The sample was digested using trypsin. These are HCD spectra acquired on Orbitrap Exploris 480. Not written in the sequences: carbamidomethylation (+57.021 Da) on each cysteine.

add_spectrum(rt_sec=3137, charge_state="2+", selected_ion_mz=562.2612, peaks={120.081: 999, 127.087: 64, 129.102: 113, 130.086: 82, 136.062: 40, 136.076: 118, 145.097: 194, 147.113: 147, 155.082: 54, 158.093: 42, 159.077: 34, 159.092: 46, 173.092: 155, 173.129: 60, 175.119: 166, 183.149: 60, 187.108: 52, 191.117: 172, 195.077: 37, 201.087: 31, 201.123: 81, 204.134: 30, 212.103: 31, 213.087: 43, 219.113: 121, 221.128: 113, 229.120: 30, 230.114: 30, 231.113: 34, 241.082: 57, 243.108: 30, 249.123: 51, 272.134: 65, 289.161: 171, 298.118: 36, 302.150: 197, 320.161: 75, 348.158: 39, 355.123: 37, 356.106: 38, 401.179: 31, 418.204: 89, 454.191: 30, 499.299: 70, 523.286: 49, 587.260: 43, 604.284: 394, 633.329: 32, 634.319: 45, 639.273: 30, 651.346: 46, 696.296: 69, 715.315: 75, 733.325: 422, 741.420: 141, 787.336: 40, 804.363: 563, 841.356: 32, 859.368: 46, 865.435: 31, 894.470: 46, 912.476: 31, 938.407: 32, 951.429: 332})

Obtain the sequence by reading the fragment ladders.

A precursor at m/z 562.2612 with charge 2+ means a neutral mass of 1122.508 Da.

y ladder (C-terminus first), start = water + proton (19.018):
y1 175.119: +156.101 = R
y2 289.161: +114.042 = N
y3 418.204: +129.043 = E
y4 604.284: +186.080 = W
y5 733.325: +129.041 = E
y6 804.363: +71.038 = A
y7 951.429: +147.066 = F
MH+ - last y ion: 172.09 = a gap consistent with A + T

b ladder, starting at 1.007 for a proton, read from the N-terminus:
b2 173.092: +172.085 = a gap consistent with A + T
b3 320.161: +147.069 = F

That gives [gap 172.085]FAEWENR; these steps do not settle the rest.

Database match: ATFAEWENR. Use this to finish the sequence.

AT accounts for the 172.085 gap (calc. 172.085).
The whole peptide comes to 1122.509 Da, against 1122.508 measured.

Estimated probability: 0.99
Fragment assignments: 120.08 imm. F | 804.36 y6 | 733.33 y5 | 604.28 y4 | 951.43 y7 | 302.15 b3-H2O | 145.10 a2 | 191.12 FA-CO internal | 289.16 y2 | 175.12 y1 | 173.09 b2 | 219.11 FA internal | 221.13 TF-CO internal | 418.20 y3 | 320.16 b3 | 715.32 y5-H2O | 272.13 y2-NH3 | 155.08 b2-H2O | 249.12 TF internal | 159.09 imm. W | 587.26 y4-NH3 | 158.09 y1-NH3 | 787.34 y6-NH3 | 348.16 FAE internal | 231.11 TF-H2O internal | 201.09 AE internal | 401.18 y3-NH3